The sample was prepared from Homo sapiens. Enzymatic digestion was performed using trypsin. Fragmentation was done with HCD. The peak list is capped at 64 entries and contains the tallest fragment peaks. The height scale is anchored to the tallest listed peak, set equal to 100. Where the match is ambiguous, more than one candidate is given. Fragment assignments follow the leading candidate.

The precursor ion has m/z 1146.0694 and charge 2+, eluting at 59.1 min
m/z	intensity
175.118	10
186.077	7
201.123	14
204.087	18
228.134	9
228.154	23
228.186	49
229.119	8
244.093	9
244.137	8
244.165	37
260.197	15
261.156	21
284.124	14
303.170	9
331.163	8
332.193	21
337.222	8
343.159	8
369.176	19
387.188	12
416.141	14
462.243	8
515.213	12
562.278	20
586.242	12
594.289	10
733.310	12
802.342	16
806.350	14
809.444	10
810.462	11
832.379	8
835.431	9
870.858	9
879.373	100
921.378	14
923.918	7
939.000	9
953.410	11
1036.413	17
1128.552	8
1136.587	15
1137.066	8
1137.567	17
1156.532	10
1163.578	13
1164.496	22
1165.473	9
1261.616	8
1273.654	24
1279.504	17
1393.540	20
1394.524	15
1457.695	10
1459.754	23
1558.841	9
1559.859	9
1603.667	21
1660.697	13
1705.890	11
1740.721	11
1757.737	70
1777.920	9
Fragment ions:
244.093 b3
261.156 y2
332.193 y3
343.159 int AGDV
416.141 b5
515.213 b6
586.242 b7
733.310 b8
832.379 b9
835.431 y7
923.918 b17++
1136.587 y10
1137.066 p-H2O++
1137.567 p-NH3++
1273.654 y11
1459.754 y12
1558.841 y13
1705.890 y14
Plausible peptides:
1. DGAGDVAFVK(cm)HSTIFENLANK (prob. 75%)
2. something unlisted (prob. 25%)